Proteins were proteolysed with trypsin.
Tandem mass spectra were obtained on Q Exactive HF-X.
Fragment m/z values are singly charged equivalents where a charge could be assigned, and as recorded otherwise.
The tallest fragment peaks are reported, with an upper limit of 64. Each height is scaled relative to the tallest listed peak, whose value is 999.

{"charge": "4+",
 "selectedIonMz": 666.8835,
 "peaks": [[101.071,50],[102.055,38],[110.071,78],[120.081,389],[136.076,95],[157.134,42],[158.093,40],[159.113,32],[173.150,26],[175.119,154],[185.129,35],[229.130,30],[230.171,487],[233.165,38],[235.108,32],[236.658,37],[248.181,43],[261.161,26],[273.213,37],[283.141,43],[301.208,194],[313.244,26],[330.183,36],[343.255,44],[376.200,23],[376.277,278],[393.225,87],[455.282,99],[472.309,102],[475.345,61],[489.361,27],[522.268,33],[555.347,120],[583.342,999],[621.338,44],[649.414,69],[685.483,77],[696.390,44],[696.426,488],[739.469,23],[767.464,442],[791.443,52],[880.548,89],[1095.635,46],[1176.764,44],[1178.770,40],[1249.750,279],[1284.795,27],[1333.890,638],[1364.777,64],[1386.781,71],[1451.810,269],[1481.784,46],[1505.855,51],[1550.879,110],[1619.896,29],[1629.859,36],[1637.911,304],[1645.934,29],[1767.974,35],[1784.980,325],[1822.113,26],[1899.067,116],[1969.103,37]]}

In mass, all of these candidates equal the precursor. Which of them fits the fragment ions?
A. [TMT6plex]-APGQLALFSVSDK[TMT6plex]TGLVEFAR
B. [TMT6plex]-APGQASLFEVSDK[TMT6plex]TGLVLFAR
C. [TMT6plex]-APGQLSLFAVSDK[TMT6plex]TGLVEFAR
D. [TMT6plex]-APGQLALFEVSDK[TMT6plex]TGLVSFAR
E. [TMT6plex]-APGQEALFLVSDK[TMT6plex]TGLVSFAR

Choice A, [TMT6plex]-APGQLALFSVSDK[TMT6plex]TGLVEFAR.

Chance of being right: 0.99
Peak annotations: 583.342 is b4, 696.426 is b5, 230.171 is intact tag, 767.464 is b6, 120.081 is imm F, 1784.980 is y14, 1637.911 is y13, 1249.750 is y9, 1451.810 is y11, 301.208 is b1, 175.119 is y1, 555.347 is a4, 1550.879 is y12, 455.282 is b3, 880.548 is b7, 393.225 is y3, 1364.777 is y10, 791.443 is y7, 101.071 is imm Q, 621.338 is y5, 283.141 is int. PGQ, 157.134 is int. LA-CO, 158.093 is y1-NH3, 233.165 is int. LF-CO, 102.055 is imm E, 273.213 is a1, 1969.103 is y16, 185.129 is int. LA, 522.268 is y4, 235.108 is int. FS, 229.130 is y2-NH3, 1619.896 is y13-H2O, 261.161 is int. LF, 376.200 is y3-NH3, 739.469 is a6